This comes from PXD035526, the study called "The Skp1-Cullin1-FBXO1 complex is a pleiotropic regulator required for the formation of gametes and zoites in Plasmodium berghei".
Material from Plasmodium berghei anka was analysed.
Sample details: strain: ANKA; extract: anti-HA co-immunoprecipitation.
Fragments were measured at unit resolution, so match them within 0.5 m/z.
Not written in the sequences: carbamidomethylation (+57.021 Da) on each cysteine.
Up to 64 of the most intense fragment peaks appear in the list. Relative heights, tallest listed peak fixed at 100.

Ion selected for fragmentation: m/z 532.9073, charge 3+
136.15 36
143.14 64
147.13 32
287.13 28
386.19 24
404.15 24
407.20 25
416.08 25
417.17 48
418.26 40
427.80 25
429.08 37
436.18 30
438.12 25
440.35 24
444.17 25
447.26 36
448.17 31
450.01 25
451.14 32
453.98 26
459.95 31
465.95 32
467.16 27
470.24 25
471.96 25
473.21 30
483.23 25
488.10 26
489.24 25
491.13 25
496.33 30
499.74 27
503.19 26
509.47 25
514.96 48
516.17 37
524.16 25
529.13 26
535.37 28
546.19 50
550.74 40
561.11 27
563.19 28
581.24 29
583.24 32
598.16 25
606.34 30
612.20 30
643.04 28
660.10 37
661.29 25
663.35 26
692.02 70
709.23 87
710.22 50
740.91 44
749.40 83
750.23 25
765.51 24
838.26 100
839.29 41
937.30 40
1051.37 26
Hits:
#1 VN[Deamidated]GNCNVEYENRK: 95%
Monoisotopic mass: 1595.6998 Da
Peak assignments: immonium Y = 136.15 | y1 = 147.13 | b4 = 386.19 | y3 = 417.17 | y4-NH3 or b5-NH3 = 529.13 | y4 = 546.19 | y9²⁺ = 606.34 | b6 = 660.10 | y10²⁺ = 663.35 | y11²⁺ = 692.02 | y5 = 709.23 | y5 isotope = 710.22 | y12²⁺ = 749.40 | y6 = 838.26 | y6 isotope = 839.29 | y7 = 937.30 | y8 or b9 = 1051.37